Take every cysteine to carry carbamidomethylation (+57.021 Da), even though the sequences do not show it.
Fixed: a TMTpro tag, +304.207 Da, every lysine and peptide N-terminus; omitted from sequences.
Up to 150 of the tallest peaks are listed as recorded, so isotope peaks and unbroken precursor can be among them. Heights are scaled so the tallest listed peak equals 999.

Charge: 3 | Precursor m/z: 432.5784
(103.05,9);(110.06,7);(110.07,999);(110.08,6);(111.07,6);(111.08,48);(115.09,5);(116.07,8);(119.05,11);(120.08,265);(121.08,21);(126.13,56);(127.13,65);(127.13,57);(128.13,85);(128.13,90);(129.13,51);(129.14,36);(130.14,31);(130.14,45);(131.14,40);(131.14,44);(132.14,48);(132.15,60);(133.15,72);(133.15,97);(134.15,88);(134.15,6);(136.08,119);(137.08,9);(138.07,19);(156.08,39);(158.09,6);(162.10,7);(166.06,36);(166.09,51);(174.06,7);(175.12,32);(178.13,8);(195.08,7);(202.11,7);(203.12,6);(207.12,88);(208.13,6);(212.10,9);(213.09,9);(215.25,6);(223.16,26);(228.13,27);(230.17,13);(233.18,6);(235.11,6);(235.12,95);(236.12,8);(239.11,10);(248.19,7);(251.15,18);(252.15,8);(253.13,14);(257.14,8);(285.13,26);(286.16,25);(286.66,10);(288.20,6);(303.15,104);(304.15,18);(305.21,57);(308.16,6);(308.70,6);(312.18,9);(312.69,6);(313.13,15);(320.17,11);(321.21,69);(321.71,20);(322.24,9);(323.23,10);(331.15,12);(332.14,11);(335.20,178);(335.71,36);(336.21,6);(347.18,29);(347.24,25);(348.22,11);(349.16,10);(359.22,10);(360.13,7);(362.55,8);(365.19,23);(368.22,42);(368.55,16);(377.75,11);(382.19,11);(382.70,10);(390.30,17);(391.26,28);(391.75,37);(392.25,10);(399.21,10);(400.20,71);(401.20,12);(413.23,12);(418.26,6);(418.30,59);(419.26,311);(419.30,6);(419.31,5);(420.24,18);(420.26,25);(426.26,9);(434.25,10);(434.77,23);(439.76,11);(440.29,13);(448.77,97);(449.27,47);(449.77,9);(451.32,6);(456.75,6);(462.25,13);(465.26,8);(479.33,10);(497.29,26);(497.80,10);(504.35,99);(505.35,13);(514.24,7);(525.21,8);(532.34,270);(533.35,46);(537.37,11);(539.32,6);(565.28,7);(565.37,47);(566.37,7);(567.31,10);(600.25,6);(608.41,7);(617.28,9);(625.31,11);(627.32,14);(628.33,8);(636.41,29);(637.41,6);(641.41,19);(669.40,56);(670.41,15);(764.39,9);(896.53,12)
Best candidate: NIHINPHF [99%]
Theoretical neutral mass: 1294.7107 Da
Matched intensity: 78%
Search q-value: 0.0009
Protein: RNA-binding protein 33 (RBM33, Q96EV2)
Location: 384-391
Protein's organism: Homo sapiens
Observed mass: 1294.713 Da
Specificity: one end was not made by the enzyme
Order taken from the database: none
Annotation: H immonium 110.07, H immonium iso1 111.08, F immonium 120.08, F immonium iso1 121.08, reporter 126.13, reporter 127.13, reporter 127.13, reporter 128.13, reporter 128.13, reporter 129.13, reporter 129.14, reporter 130.14, reporter 130.14, reporter 131.14, reporter 131.14, reporter 132.14, reporter 132.15, reporter 133.15, reporter 133.15, reporter 134.15, reporter 134.15, y_1+ 166.09, internal PH-CO 207.12, internal PH-CO iso1 208.13, internal NP 212.10, internal IH-CO 223.16, internal IN 228.13, internal PH 235.12, internal PH iso1 236.12, internal IH 251.15, y_2-H2O+ 285.13, y_2+ 303.15, y_2+ iso1 304.15, tag ion 305.21, b_3++ 335.20, b_3++ iso1 335.71, b_3++ iso2 336.21, internal NPH 349.16, internal HIN 365.19, y_3-H2O+ 382.19, y_6++ 382.70, a_1+ 391.26, b_4++ 391.75, b_4++ iso1 392.25, y_3+ 400.20, y_3+ iso1 401.20, b_1+ 419.26, b_5-H2O++ 439.76, b_5++ 448.77, b_5++ iso1 449.27, b_5++ iso2 449.77, internal HINP 462.25, b_6++ 497.29, b_6++ iso1 497.80, a_2+ 504.35, a_2+ iso1 505.35, y_4+ 514.24, b_2+ 532.34, b_2+ iso1 533.35, y_5+ 627.32, y_5+ iso1 628.33, a_3+ 641.41, b_3+ 669.40, b_3+ iso1 670.41, y_6+ 764.39, b_5+ 896.53

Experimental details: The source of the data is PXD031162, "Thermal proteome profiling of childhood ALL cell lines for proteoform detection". Taxon: Homo sapiens. Conditions of this sample: material: cells; health: childhood B cell precursor acute lymphoblastic leukemia; extract: soluble protein after heat treatment; fraction: 55. The proteins underwent trypsin digestion. Instrument: Q Exactive HF; fragmentation: HCD.